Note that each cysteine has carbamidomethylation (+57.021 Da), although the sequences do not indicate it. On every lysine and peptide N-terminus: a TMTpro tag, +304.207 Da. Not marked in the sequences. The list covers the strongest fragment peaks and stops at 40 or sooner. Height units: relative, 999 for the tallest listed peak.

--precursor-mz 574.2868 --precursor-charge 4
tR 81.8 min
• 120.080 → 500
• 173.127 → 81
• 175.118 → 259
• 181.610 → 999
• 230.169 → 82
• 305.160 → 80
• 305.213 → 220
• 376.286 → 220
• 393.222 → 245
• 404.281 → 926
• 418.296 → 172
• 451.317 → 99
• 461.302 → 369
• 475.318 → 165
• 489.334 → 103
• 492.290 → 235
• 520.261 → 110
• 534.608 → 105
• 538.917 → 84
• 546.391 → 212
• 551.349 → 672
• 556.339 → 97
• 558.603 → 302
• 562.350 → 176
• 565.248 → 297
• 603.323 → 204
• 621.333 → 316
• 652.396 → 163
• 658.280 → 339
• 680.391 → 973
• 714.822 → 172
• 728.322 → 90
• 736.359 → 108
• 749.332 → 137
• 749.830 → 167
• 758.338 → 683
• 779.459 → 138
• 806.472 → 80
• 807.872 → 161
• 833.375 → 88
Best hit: VFEVSLADLQNDEVAFR with a calcium ion in place of two protons (+37.947 Da); the site is not settled - 0.90
Protein: Small ribosomal subunit protein eS1 (RPS3A, P61247); Organism: Homo sapiens; Measured neutral mass: 2293.118 Da
Fragment matches: {"680.39": "b3", "404.28": "b1", "758.34": "y13++", "551.35": "b2", "120.08": "immonium F", "658.28": "y11++", "621.33": "y5", "175.12": "y1", "393.22": "y3", "492.29": "y4", "376.29": "a1", "305.21": "intact tag", "603.32": "y5-H2O", "714.82": "y12++", "749.83": "y13-NH3++", "652.40": "a3", "807.87": "y14++", "779.46": "b4", "749.33": "y13-H2O++", "736.36": "y6", "833.38": "y7-NH3", "305.16": "y2-NH3"}

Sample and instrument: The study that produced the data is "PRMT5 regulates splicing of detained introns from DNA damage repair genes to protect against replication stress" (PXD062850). In terms of species, the sample is from Homo sapiens. Recorded for this sample: material: Merkel cell carcinoma cells. Enzymatic digestion was performed using trypsin. The instrument was Orbitrap Eclipse, and the fragmentation method was HCD.